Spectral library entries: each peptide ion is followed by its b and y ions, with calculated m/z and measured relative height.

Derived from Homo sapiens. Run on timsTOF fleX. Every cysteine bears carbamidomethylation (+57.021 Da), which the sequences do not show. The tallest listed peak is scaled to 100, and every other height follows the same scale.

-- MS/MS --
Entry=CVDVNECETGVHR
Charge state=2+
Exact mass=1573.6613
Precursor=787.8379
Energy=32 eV
# mass	relative abundance	label
375.133	90	b3
411.246	67	y3
474.202	55	b4
569.315	73	y5
717.287	79	b6
858.389	87	y7
877.318	48	b7
987.431	66	y8
1101.474	33	y9
1107.408	43	b9
1200.543	30	y10
1263.498	100	b11
1315.570	88	y11

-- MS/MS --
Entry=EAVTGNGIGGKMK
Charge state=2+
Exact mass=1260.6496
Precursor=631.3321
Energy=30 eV
# mass	relative abundance	label
401.203	51	b4
804.440	82	y8
861.461	20	y9
962.509	20	y10
984.511	100	b11
1061.577	42	y11

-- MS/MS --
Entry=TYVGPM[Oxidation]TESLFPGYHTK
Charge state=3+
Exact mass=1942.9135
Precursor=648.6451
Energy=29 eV
# mass	relative abundance	label
364.187	81	b3
385.219	87	y3
605.304	54	y5
665.296	95	b6
702.357	100	y6
762.364	86	y13²⁺
766.344	12	b7
790.874	90	y14²⁺
840.409	56	y15²⁺
849.425	96	y7
921.940	60	y16²⁺
962.509	49	y8
982.419	72	b9
1049.542	69	y9
1095.503	51	b10
1178.584	35	y10
1242.571	45	b11

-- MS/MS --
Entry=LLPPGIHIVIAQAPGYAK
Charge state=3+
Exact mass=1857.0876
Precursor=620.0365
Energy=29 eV
# mass	relative abundance	label
367.695	12	y7²⁺
421.268	27	b8²⁺
421.281	40	b4
535.287	51	y5
565.832	31	y11²⁺
606.325	11	y6
662.411	35	b13²⁺
719.414	16	y14²⁺
734.383	28	y7
767.941	57	y15²⁺
805.420	31	y8
816.467	100	y16²⁺
873.009	17	y17²⁺
918.504	35	y9
1017.573	41	y10
1130.657	10	y11
1252.778	4	b12
1267.716	13	y12

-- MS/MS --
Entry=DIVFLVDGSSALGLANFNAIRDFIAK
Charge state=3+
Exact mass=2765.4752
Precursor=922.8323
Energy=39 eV
# mass	relative abundance	label
328.187	32	b3
475.255	75	b4
524.301	31	y9²⁺
588.339	38	b5
687.408	20	b6
802.435	52	b7
946.488	11	b9
954.521	65	y18²⁺
983.031	45	y19²⁺
1040.545	60	y20²⁺
1047.595	39	y9
1090.079	100	y21²⁺
1146.621	66	y22²⁺

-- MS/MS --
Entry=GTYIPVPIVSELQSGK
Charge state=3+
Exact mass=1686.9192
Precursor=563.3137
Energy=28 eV
# mass	relative abundance	label
419.225	42	y4
529.298	11	y10²⁺
532.277	45	b5
532.309	49	y5
627.359	96	y12²⁺
631.345	44	b6
661.352	100	y6
683.901	30	y13²⁺
728.398	46	b7
748.384	51	y7
847.452	36	y8
960.536	18	y9
1057.589	71	y10

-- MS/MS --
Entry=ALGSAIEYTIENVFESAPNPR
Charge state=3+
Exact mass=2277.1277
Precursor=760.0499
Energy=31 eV
# mass	relative abundance	label
386.215	63	y3
400.219	25	b5
459.227	73	y8²⁺
483.267	67	y4
513.303	56	b6
554.305	50	y5
641.337	67	y6
642.346	79	b7
770.379	100	y7
805.409	20	b8
906.457	38	b9
917.448	61	y8
939.965	38	y16²⁺
1016.516	59	y9
1019.541	44	b10
1148.583	38	b11
1259.601	26	y11
1262.626	96	b12
1361.695	19	b13

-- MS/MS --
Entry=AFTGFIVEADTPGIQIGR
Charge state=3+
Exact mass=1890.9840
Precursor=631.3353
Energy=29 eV
# mass	relative abundance	label
232.140	41	y2
370.724	27	y7²⁺
473.283	36	y4
524.250	59	b5
578.801	36	y11²⁺
586.367	47	y5
637.334	16	b6
643.389	22	y6
684.878	26	y13²⁺
736.403	50	b7
740.441	100	y7
841.489	49	y8
865.445	79	b8
936.483	37	b9
956.516	36	y9
1027.553	7	y10
1051.510	6	b10
1152.557	31	b11
1156.596	31	y11
1255.664	26	y12
1306.631	37	b13

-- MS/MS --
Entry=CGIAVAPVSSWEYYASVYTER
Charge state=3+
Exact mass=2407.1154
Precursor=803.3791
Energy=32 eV
# mass	relative abundance	label
402.181	61	b4
405.209	65	y3
494.740	93	y8²⁺
501.249	65	b5
568.273	35	y4
572.286	62	b6
576.272	36	y9²⁺
667.341	97	y5
669.339	32	b7
754.373	75	y6
768.407	91	b8
825.410	49	y7
855.439	54	b9
918.926	100	y15²⁺
942.471	26	b10
954.444	100	y16²⁺
988.473	45	y8
1151.537	74	y9

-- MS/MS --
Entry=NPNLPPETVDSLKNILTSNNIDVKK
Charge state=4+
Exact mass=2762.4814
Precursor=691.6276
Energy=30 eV
# mass	relative abundance	label
374.276	58	y3
439.230	47	b4
489.303	53	y4
509.780	59	y9²⁺
716.430	21	y6
760.391	100	b14²⁺
816.933	61	b15²⁺
863.426	68	b8
917.505	27	y8
1018.553	38	y9
1081.558	56	b20²⁺
1131.637	40	y10

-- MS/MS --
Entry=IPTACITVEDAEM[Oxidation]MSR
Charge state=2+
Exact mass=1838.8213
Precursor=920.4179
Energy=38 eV
# mass	relative abundance	label
543.260	41	b5
656.344	45	b6
669.269	38	y5
757.391	41	b7
855.333	100	y7
856.460	12	b8
1083.445	64	y9
1171.566	41	b11
1184.492	20	y10
1528.644	41	y13

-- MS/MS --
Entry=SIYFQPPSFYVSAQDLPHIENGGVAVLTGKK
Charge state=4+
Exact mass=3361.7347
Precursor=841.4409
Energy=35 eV
# mass	relative abundance	label
364.187	64	b3
433.277	39	y4
511.255	49	b4
639.314	78	b5
645.429	63	y6
716.466	53	y7
874.489	84	y17²⁺
920.451	80	b8
938.518	100	y18²⁺
1017.553	84	y20²⁺
1039.505	76	b18²⁺
1043.621	93	y11
1067.087	68	y21²⁺
1067.520	38	b9
1148.618	70	y22²⁺
1230.583	44	b10
1274.611	88	b23²⁺
1285.747	10	y13
1314.195	34	y25²⁺
1329.651	12	b11